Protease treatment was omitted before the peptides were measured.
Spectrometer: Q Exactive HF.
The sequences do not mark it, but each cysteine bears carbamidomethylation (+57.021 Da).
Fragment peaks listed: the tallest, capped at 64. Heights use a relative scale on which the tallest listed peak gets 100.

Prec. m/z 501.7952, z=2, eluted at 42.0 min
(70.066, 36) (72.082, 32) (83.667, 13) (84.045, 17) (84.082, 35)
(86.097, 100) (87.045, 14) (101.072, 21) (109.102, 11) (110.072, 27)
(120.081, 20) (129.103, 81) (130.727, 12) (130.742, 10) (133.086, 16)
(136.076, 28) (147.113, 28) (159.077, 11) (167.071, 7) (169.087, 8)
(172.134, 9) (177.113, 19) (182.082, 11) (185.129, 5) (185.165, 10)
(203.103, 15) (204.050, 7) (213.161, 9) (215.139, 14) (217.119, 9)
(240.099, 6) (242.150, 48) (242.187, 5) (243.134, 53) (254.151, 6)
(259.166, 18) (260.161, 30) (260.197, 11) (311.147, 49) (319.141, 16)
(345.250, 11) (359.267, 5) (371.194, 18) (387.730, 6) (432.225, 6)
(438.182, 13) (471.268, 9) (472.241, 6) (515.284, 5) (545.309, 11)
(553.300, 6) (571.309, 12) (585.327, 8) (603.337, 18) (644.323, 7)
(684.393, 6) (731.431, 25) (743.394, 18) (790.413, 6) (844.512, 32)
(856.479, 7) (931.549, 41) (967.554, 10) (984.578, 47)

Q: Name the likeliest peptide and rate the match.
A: {"ASLKDEVLK": "confident, 99%"}

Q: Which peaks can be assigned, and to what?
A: imm L/I (86.097), y(1)-H2O (129.103), y(8) (931.549), imm K-NH3 (84.082), y(7) (844.512), imm V (72.082), y(1) (147.113), y(6) (731.431), b(7) (743.394), y(5) (603.337), imm E-H2O (84.045), y(2) (260.197), b(2) (159.077), y(5)-H2O (585.327), b(8) (856.479), b(6) (644.323), b(3)-H2O (254.151), int KDEV (472.241), y(2)-H2O (242.187), y(3) (359.267), b(5) (515.284)

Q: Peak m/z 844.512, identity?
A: mz=844.512; ion=y(7); description=the last 7 residues (LKDEVLK), charge 1+